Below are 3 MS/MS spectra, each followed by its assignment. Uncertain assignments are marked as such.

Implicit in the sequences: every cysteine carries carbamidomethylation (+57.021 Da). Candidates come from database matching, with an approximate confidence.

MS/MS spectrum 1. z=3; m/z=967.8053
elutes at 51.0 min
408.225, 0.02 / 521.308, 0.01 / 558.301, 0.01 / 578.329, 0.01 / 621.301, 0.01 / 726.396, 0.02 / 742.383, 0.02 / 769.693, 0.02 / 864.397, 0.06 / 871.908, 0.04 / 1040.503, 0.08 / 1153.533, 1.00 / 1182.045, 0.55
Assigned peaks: 558.301 is y6 | 742.383 is y8 +P(ox)A | 1040.503 is y12 | 1153.533 is y26++ | 1182.045 is y27++ +G | 408.225 is b5-H2O | 521.308 is b6-H2O | 578.329 is b7-H2O
Shortlist:
1. GLTGPIGP(ox)P(ox)GPAGAP(ox)GDKGESGPSGP(ox)AGPTGAR (confidence 10%)
2. GLTGPIGPP(ox)GP(ox)AGAP(ox)GDKGESGPSGP(ox)AGPTGAR (confidence 10%)
3. GLTGPIGPP(ox)GPAGAP(ox)GDKGESGP(ox)SGP(ox)AGPTGAR (confidence 5%)
These differ only in where the modification sits.

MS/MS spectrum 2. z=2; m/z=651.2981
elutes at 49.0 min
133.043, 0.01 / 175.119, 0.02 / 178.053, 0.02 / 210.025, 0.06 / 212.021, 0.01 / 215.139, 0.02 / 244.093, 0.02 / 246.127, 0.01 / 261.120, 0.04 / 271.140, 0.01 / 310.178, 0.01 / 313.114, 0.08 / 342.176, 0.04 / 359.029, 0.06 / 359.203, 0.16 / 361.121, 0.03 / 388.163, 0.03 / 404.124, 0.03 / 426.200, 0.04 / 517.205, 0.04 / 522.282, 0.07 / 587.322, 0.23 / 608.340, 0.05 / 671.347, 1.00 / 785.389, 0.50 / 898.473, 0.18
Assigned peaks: 175.119 is y1 +R | 359.203 is y3 +PS | 671.347 is y6 +PSQ | 785.389 is y7 +N | 898.473 is y8 +L | 244.093 is b2 +(carb)-AE | 404.124 is b3 +C | 517.205 is b4 +L | 342.176 is y3-NH3 | 388.163 is int(CLN) | 133.043 is imm C(cam)
Shortlist:
1. (carb)-AECLNPSQPSR (confidence 85%)

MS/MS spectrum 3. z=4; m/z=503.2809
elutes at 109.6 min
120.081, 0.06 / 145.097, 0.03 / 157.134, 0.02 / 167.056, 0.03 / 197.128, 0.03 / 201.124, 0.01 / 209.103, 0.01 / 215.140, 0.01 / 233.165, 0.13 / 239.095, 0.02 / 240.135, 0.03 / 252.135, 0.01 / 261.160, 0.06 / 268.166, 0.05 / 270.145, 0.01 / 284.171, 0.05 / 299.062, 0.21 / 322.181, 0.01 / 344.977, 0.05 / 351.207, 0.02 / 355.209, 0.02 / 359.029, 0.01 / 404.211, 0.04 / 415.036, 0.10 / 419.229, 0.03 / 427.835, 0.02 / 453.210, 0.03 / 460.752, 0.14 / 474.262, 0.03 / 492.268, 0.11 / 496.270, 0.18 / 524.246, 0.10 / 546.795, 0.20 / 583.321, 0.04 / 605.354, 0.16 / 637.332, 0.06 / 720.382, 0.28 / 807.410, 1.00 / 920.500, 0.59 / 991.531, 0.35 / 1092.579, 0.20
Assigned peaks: no ion series assigned
Shortlist: no peptide assigned

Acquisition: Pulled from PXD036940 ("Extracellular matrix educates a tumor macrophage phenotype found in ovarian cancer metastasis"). Sample origin: Homo sapiens. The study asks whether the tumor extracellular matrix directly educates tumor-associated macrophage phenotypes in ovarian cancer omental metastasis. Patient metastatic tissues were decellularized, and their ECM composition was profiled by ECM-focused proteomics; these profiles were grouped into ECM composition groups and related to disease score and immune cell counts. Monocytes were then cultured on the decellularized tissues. The sample was digested using trypsin. Instrument used: Q Exactive.